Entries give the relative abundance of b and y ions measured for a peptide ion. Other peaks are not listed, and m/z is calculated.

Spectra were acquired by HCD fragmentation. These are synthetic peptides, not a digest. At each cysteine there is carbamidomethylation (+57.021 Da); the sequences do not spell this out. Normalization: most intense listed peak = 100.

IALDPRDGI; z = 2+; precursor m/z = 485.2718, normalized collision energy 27
(132.102 3) y1
(185.128 33) b2
(279.156 2) y5 2+
(298.213 2) b3
(393.211 3) y7 2+
(413.239 4) b4
(557.304 100) y5
(672.331 11) y6
(785.415 24) y7
(856.452 20) y8

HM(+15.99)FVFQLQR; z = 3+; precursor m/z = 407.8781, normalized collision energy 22
(175.119 12) y1
(208.634 6) y3 2+
(266.123 11) b4 2+
(272.664 4) y4 2+
(285.102 11) b2
(303.178 29) y2
(339.657 7) b5 2+
(346.198 9) y5 2+
(416.262 89) y3
(432.170 29) b3
(531.238 100) b4
(544.320 65) y4
(678.307 29) b5
(691.389 24) y5
(806.365 9) b6

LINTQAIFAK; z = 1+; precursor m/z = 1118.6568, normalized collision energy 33
(147.113 6) y1
(218.150 12) y2
(227.175 12) b2
(341.218 21) b3
(365.218 36) y3
(442.266 19) b4
(478.302 43) y4
(549.340 41) y5
(570.325 23) b5
(641.362 100) b6
(677.398 13) y6
(754.446 19) b7
(778.446 16) y7
(892.489 21) y8
(901.514 8) b8
(972.551 4) b9
(1005.573 3) y9

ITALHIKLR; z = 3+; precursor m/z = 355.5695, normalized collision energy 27
(175.119 7) y1
(215.139 4) b2
(286.176 1) b3
(288.203 5) y2
(333.724 48) y5 2+
(390.266 23) y6 2+
(416.298 17) y3
(425.785 35) y7 2+
(476.309 100) y8 2+
(529.382 32) y4
(536.319 3) b5
(649.403 1) b6
(666.441 26) y5
(779.525 7) y6

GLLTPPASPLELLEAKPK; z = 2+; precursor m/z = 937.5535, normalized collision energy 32
(147.113 1) y1
(171.113 12) b2
(244.166 22) y2
(284.197 20) b3
(372.261 3) y3
(385.245 16) b4
(443.298 4) y4
(569.348 1) y10 2+
(572.340 2) y5
(612.864 1) y11 2+
(685.424 1) y6
(696.909 8) y13 2+
(737.419 2) b8
(745.435 100) y14 2+
(795.959 4) y15 2+
(798.508 2) y7
(927.551 1) y8
(1137.688 8) y10
(1224.720 4) y11
(1295.757 3) y12
(1392.810 10) y13
(1489.862 27) y14
(1590.910 2) y15

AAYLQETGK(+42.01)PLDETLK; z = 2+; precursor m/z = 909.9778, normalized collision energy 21
(147.113 4) y1
(260.197 3) y2
(306.145 20) b3
(361.245 6) y3
(419.229 16) b4
(490.287 6) y4
(547.287 13) b5
(605.314 8) y5
(676.330 16) b6
(700.867 12) y12 2+
(757.409 20) y13 2+
(777.378 15) b7
(815.451 100) y7
(834.399 6) b8
(838.941 18) y14 2+
(985.556 11) y8
(1004.505 50) b9
(1042.578 36) y9
(1143.626 34) y10
(1214.642 4) b11
(1272.668 31) y11
(1329.668 2) b12
(1400.727 19) y12
(1458.711 3) b13
(1513.811 3) y13
(1559.759 1) b14
(1672.843 3) b15

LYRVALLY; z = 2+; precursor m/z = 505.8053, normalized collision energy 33
(182.081 62) y1
(277.155 2) b2
(295.165 40) y2
(408.249 2) y3
(433.256 7) b3
(532.324 2) b4
(603.361 30) b5
(716.445 100) b6
(734.456 6) y6
(829.529 52) b7
(897.519 4) y7

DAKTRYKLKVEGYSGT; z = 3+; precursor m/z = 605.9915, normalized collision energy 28
(120.066 75) y1
(177.087 40) y2
(187.071 7) b2
(264.119 9) y3
(432.240 7) b7 2+
(488.782 5) b8 2+
(541.298 11) y10 2+
(552.830 9) b9 2+
(572.315 5) b5
(602.364 13) b10 2+
(666.885 18) b11 2+
(695.396 13) b12 2+
(735.378 4) b6
(751.404 9) y13 2+
(776.928 95) b13 2+
(815.452 11) y14 2+
(820.444 96) b14 2+
(848.954 100) b15 2+
(863.473 5) b7
(976.557 5) b8

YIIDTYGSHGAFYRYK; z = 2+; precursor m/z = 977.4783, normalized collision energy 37
(147.113 10) y1
(277.155 100) b2
(310.176 7) y2
(466.277 9) y3
(521.267 14) y8 2+
(593.294 11) y10 2+
(629.341 16) y4
(674.825 10) y11 2+
(725.349 13) y12 2+
(782.863 15) y13 2+
(839.405 12) y14 2+
(847.446 23) y6
(904.468 78) y7
(913.430 8) b8
(1041.526 44) y8
(1128.558 24) y9
(1185.580 87) y10
(1348.643 37) y11
(1449.691 37) y12
(1564.718 33) y13
(1677.802 21) y14

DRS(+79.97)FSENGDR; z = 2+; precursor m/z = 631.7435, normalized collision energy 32
(175.119 50) y1
(272.135 19) b2
(290.146 4) y2
(347.167 7) y3
(439.134 13) b3
(461.210 22) y4
(574.230 100) y9 2+
(590.253 9) y5
(677.285 24) y6
(802.277 5) b6
(824.353 26) y7
(973.341 8) b8
(1088.368 15) b9

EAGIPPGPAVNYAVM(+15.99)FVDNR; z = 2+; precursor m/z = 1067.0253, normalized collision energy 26
(258.108 3) b3
(289.162 2) y2
(371.193 2) b4
(881.933 100) y16 2+
(1762.858 1) y16

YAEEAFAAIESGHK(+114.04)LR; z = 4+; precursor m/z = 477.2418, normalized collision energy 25
(175.119 6) y1
(235.108 11) b2
(288.203 5) y2
(314.170 2) y7 3+
(334.204 4) y4 2+
(351.865 7) y8 3+
(362.714 3) y5 2+
(364.150 9) b3
(375.544 3) y9 3+
(399.223 6) y10 3+
(406.230 28) y6 2+
(448.246 3) y11 3+
(470.752 63) y7 2+
(493.193 13) b4
(527.294 77) y8 2+
(530.341 8) y3
(562.812 100) y9 2+
(564.230 42) b5
(598.331 68) y10 2+
(667.400 5) y4
(671.865 6) y11 2+
(711.298 23) b6
(724.421 7) y5
(782.336 9) b7
(811.453 12) y6
(853.373 4) b8
(940.496 8) y7

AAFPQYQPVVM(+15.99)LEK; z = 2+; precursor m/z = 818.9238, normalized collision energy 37
(143.081 13) b2
(147.113 21) y1
(276.155 20) y2
(290.150 10) b3
(387.203 4) b4
(389.239 26) y3
(416.236 5) y7 2+
(515.261 2) b5
(536.275 41) y4
(635.343 33) y5
(674.352 6) y11 2+
(678.325 2) b6
(734.412 6) y6
(831.464 100) y7
(959.523 10) y8
(1122.586 24) y9
(1250.645 4) y10
(1347.698 5) y11